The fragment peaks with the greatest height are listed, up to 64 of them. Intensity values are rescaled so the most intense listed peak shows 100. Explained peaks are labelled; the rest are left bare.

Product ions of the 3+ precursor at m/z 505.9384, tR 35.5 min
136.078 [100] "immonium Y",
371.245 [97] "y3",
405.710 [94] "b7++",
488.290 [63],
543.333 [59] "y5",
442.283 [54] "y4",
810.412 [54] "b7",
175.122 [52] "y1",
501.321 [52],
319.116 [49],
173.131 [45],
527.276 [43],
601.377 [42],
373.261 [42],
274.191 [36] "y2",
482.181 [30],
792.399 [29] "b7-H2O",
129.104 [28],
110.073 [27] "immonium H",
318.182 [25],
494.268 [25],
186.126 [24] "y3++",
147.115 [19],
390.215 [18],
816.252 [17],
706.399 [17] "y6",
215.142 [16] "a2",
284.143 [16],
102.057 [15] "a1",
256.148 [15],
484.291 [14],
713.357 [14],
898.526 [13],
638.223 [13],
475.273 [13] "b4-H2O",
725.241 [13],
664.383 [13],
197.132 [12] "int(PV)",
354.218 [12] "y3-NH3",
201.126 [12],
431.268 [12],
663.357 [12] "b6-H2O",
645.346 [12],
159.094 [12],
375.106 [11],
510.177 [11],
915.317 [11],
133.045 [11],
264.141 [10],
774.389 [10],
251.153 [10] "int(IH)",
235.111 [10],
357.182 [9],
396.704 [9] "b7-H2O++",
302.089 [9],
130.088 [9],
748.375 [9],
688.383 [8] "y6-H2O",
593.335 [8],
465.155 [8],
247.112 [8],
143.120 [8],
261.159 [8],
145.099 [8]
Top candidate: EIIHSTEYTAPVR (99%)
Modified residues: none; Precursor mass error: +13.5 ppm; Intensity explained: 48%; Bond coverage: 6 of 12; Measured neutral mass: 1514.793 Da; Stretches of unproven order: E1-E7
Probable second peptide in the scan: EHNC(+57.02)DC(+57.02)VIGLGGGK/3 at m/z 505.90, with 147.12 [y1] | 261.16 [y3] | 318.18 [y4] | 431.27 [y5] | 488.29 [y6] | 601.38 [y7] | 816.25 [b6] | 915.32 [b7]

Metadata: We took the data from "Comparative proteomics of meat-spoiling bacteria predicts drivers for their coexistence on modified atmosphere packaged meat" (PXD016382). Sample conditions: material: bacterial cells; medium: meat simulation medium; time: exponential growth phase. Cleaved with trypsin. Acquisition details: instrument Q Exactive HF-X, fragmentation HCD.